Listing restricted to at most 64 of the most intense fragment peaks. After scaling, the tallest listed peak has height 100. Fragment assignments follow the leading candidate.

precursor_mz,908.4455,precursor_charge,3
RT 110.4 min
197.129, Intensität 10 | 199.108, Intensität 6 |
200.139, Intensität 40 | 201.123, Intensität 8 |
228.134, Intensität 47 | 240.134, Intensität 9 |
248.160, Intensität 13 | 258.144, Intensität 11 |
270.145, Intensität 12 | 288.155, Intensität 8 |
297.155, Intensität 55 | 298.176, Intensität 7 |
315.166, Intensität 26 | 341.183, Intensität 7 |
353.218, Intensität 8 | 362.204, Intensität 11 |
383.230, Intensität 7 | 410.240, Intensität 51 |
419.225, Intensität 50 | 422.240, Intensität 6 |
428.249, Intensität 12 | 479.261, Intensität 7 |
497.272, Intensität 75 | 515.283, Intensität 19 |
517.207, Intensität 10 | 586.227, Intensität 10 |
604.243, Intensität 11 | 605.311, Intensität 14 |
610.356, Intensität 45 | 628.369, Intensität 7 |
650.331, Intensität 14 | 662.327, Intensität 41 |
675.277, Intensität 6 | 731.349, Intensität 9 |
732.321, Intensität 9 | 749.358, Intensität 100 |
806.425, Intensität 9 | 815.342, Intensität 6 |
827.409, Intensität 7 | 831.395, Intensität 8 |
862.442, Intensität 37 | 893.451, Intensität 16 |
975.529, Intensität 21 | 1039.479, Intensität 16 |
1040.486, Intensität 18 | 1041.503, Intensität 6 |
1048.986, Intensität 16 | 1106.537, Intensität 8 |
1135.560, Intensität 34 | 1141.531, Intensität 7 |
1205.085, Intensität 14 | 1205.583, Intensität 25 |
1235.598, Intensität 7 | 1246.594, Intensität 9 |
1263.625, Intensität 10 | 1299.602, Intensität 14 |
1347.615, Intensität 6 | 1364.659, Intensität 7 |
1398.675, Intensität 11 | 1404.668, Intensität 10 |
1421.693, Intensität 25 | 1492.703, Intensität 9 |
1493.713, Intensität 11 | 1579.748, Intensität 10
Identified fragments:
y2 248.160
y3 362.204
y4 419.225
y5 605.311
y6 662.327
y7 749.358
y8 862.442
y9 975.529
y10 1135.560
y11 1263.625
y12 1364.659
y13 1421.693
y14 1492.703
y15 1579.748
y23^2 1205.085
b2 228.134
b3 315.166
b4 428.249
b5 515.283
b6 628.369
y7-18 731.349
y7-17 732.321
y9-18^2 479.261
y11-17 1246.594
y12-17 1347.615
y13-17 1404.668
y20-18^2 1039.479
b3-18 297.155
b4-18 410.240
b5-18 497.272
b6-18 610.356
a2 200.139
int. PT 199.108
int. SI 201.123
int. ISG-18 240.134
int. ISG 258.144
int. SIS-18 270.145
int. SIS 288.155
int. SLP 298.176
int. PTSC[Carbamidomethyl]A 517.207
int. PTSC[Carbamidomethyl]AS 604.243
y23^2 13C 1205.583
y14 13C 1493.713
Proposed peptide: [Carbamidomethyl]-VASISLPTSC[Carbamidomethyl]ASAGTQC[Carbamidomethyl]LISGWGNTK
Confidence: likely

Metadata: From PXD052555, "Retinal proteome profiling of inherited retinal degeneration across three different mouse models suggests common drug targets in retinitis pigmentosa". The sample was prepared from Mus musculus. Conditions of this sample: material: retina; genotype: Pde6b rd10 homozygous; health: retinitis pigmentosa model; time: postnatal day 38; setting: dark rearing to postnatal day 28, then cyclic light rearing for 9 days; sex: female. Enzyme: trypsin. MS2 spectra: HCD, acquired on Q Exactive.